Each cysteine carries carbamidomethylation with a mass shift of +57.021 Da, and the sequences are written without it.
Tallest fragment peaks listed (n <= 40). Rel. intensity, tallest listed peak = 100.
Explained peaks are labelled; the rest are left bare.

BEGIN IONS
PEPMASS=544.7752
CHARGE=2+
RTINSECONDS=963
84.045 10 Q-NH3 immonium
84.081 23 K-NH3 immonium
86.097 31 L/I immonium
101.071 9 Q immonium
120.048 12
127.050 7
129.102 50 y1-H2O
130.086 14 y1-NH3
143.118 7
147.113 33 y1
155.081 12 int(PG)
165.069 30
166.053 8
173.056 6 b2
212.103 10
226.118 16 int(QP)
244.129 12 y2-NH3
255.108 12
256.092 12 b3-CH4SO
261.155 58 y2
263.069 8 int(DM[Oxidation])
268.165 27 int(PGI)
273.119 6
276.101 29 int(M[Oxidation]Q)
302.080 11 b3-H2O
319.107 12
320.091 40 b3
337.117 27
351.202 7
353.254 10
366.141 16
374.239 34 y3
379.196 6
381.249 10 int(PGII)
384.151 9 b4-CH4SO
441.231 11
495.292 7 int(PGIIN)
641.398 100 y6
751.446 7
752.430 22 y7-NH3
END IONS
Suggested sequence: GDM[Oxidation]QPGIINK
Estimated probability: 99%
Mods: oxidation on M3 | Formula: C45H77N13O16S | Theoretical neutral mass: 1087.5332 Da | Mass error: +2.4 ppm | Share of listed intensity explained: 76% | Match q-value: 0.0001

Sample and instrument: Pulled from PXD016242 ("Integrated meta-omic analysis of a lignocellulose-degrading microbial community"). Sample conditions: organism: SEM1b microbial consortium (Ruminiclostridium thermocellum, Coprothermobacter proteolyticus, Methanothermobacter thermautotrophicus and others); material: cells from culture; medium: spruce cellulose medium; time: 23 h. The digestion used trypsin. How were the spectra acquired? On Q Exactive, using HCD.